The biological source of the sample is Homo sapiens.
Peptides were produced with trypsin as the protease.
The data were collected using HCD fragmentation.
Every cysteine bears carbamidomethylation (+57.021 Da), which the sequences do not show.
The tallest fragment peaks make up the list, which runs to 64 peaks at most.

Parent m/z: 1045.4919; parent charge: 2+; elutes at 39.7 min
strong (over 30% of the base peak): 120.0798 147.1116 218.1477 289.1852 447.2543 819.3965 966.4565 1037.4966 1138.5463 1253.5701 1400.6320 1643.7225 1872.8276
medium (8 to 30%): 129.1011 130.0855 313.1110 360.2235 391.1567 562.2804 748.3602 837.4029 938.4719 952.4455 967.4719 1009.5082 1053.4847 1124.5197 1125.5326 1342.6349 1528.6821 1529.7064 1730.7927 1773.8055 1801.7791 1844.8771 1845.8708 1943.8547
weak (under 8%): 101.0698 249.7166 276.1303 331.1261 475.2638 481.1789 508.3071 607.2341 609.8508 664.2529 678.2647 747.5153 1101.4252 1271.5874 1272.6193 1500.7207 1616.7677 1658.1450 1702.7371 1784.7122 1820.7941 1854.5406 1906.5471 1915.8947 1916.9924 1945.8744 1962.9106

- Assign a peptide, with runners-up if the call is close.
  #1 (+42.01)-RLYGSEAFATDFQDSAAAK: 99%

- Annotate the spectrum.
  101.0698 [imm Q], 120.0798 [imm F], 129.1011 [y1-H2O], 130.0855 [y1-NH3], 147.1116 [y1], 218.1477 [y2], 276.1303 [int. FQ], 289.1852 [y3], 360.2235 [y4], 391.1567 [int. DFQ], 447.2543 [y5], 475.2638 [b3], 562.2804 [y6], 748.3602 [b6], 819.3965 [b7], 837.4029 [y8], 938.4719 [a8], 952.4455 [y9], 966.4565 [b8], 1009.5082 [a9], 1037.4966 [b9], 1053.4847 [y10], 1124.5197 [y11], 1125.5326 [y11 13C], 1138.5463 [b10], 1253.5701 [b11], 1271.5874 [y12], 1342.6349 [y13], 1400.6320 [b12], 1528.6821 [b13], 1643.7225 [b14], 1773.8055 [a16], 1801.7791 [b16], 1872.8276 [b17], 1943.8547 [b18]

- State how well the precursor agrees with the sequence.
  Since the calculated m/z is 1045.4949, the error works out to -2.9 ppm.

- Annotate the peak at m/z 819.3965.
  The peak at m/z 819.3965 belongs to b7, i.e. the first 7 residues (RLYGSEA), charge 1+.

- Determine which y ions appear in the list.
  y1, y2, y3, y4, y5, y6, y8, y9, y10, y11, y12 and y13.

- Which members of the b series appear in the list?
  b3, b6, b7, b8, b9, b10, b11, b12, b13, b14, b16, b17 and b18.